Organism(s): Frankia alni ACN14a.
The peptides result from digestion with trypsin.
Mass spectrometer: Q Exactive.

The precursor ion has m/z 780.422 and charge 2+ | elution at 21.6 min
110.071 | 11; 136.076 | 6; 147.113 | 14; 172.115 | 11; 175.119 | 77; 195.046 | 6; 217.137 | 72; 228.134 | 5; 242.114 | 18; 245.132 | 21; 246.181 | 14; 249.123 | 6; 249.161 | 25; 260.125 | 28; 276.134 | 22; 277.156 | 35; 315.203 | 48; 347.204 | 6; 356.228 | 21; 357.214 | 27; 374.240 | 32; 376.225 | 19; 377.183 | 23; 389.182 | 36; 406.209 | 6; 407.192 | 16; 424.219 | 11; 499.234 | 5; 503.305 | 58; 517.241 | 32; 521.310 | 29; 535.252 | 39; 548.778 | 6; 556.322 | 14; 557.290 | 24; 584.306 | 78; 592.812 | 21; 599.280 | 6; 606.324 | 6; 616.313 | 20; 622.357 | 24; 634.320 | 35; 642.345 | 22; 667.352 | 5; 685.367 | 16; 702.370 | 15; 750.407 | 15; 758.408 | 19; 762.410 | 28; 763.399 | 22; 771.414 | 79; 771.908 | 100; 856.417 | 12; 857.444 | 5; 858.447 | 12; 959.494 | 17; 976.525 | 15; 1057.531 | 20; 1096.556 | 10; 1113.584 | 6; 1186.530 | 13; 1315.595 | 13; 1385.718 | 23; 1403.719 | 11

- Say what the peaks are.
  175.119 is y1, 503.305 is y4, 976.525 is y9, 1113.584 is y10, 557.290 is y10 2+, 592.812 is y11 2+, 642.345 is y12 2+, 277.156 is b2, 376.225 is b3, 685.367 is b6, 1057.531 is b10, 1385.718 is b13, 858.447 is y8-NH3, 959.494 is y9-NH3, 1096.556 is y10-NH3, 548.778 is y10-NH3 2+, 667.352 is b6-H2O, 249.161 is a2, 771.414 is precursor-H2O 2+, 771.908 is precursor-NH3 2+, 110.071 is H immonium, 136.076 is Y immonium

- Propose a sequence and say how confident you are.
  1) YLVAHTLSGDTARR - confident, 99%
Looks chimeric with: MIETDNGSQPGDPAK [z=2] - 147.113 is y1, 245.132 is b2, 315.203 is y3, 584.306 is y6, 856.417 is y9, 1186.530 is y12